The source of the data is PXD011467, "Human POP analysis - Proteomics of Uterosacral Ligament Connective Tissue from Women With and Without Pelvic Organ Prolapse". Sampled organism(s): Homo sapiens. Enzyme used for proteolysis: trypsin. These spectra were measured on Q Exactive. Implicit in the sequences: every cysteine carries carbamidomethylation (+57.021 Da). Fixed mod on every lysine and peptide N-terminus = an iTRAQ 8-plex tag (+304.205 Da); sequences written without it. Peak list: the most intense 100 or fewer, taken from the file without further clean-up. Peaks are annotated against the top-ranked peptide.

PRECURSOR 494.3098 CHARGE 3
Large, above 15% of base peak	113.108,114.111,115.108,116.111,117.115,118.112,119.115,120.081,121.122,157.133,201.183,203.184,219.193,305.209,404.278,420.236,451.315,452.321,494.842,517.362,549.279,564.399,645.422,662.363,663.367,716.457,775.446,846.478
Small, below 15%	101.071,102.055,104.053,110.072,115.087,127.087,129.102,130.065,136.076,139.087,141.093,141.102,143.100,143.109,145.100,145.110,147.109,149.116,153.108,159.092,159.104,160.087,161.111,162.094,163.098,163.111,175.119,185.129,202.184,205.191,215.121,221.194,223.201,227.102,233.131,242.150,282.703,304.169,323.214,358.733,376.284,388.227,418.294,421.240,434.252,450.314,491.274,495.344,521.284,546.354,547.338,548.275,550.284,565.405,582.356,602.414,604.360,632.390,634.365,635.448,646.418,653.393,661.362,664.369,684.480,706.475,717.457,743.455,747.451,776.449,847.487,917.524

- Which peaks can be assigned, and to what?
  y1 +K at 451.315, y2 +I at 564.399, y2(2+) at 282.703, y4 +AA at 706.475, b1 +D at 420.236, b2 +E at 549.279, b3 +L at 662.363, b4 +L at 775.446, b5 +A at 846.478, b6 +A at 917.524, a2 at 521.284, a3 at 634.365, a4 at 747.451, E immonium at 102.055, cleaved tag at 305.209, reporter at 113.108, reporter at 114.111, reporter at 115.108, reporter at 116.111, reporter at 117.115, reporter at 118.112, reporter at 119.115, reporter at 121.122, b1 iso1 at 421.240, y1 iso1 at 452.321, b2 iso1 at 550.284, y2 iso1 at 565.405, b3 iso1 at 663.367, b3 iso2 at 664.369, b4 iso1 at 776.449, b5 iso1 at 847.487

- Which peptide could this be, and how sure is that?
  DELLAAIK [99%]

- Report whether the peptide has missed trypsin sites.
  None present.